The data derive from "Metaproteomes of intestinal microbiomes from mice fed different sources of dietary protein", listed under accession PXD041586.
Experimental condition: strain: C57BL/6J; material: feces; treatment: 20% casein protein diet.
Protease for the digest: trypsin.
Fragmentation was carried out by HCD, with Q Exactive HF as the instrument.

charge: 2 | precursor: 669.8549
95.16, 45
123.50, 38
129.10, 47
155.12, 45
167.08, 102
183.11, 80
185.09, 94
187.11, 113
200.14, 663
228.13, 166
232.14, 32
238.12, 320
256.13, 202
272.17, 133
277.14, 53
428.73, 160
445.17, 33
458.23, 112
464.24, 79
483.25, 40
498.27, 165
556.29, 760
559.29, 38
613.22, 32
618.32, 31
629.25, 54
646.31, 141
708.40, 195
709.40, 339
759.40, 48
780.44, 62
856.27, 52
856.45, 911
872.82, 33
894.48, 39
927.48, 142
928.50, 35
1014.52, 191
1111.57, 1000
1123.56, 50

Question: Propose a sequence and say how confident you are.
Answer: NIPSAPLSTPEGR
Conf.: 99%

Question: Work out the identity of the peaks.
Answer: 1111.57 y11 | 856.45 y8 | 556.29 y11^2+ | 200.14 a2 | 238.12 PSA-H2O internal | 256.13 PSA internal | 1014.52 y10 | 228.13 b2 | 428.73 y8^2+ | 927.48 y9 | 646.31 y6 | 458.23 y4 | 167.08 PS-H2O internal | 185.09 PS internal | 464.24 y9^2+ | 759.40 y7 | 483.25 b5 | 559.29 y5 | 232.14 y2

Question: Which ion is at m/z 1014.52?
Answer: m/z 1014.52 is assigned as y10, that is, the last 10 residues (SAPLSTPEGR), charge 1+.

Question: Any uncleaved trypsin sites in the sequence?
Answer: Missed sites: 0.

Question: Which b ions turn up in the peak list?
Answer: b2 and b5.